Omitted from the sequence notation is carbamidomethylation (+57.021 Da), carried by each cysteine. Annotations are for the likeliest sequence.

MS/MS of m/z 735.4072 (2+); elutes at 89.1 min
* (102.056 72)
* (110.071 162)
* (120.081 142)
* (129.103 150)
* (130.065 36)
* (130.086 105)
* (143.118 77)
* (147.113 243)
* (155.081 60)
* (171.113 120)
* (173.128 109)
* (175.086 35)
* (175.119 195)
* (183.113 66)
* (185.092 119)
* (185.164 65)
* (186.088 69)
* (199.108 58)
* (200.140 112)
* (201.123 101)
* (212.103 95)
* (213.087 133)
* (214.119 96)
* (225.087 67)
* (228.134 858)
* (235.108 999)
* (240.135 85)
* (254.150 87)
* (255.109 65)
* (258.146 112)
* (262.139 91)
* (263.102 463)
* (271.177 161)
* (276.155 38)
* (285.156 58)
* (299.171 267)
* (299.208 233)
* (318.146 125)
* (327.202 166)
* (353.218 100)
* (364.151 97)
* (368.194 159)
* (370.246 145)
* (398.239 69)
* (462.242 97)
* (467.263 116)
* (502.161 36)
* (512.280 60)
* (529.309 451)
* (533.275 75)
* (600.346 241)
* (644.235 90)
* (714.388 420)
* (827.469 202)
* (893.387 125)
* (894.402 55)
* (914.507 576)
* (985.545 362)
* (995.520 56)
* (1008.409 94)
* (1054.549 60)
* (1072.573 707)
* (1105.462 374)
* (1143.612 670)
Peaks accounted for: 143.118: GL-CO internal, 171.113: GL internal, 173.128: SL-CO internal, 175.119: y1, 183.113: SL-H2O internal, 186.088: NA internal, 200.140: a3, 201.123: SL internal, 228.134: b3, 240.135: APA internal, 258.146: VAS internal, 299.171: LNA internal, 299.208: a4, 327.202: b4, 370.246: a5, 398.239: b5, 467.263: b6-H2O, 512.280: y5-NH3, 529.309: y5, 600.346: y6, 714.388: y7, 827.469: y8, 914.507: y9, 985.545: y10, 1072.573: y11, 1143.612: y12
Interpretation: GGLVASASLNAPASVR
ID confidence: high
Mods: none
Molecular formula: C62H108N20O21
Calculated monoisotopic mass: 1468.7998 Da
Precursor error: +0.0 ppm
Bond coverage: 10 of 15
From protein: Cytochrome b-c1 complex subunit Rieske, mitochondrial (B5FYB1)
Residues: 61-76
Measured neutral mass: 1468.800 Da
Stretches of unproven order: G1-L3, P12-V15

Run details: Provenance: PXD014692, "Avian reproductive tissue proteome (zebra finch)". Source species: Taeniopygia guttata. Sample conditions: run type: fraction series; extract: RIPA buffer protein extract, SDS-PAGE in-gel tryptic digest. The protease here was trypsin. Data were collected with HCD fragmentation on Q Exactive.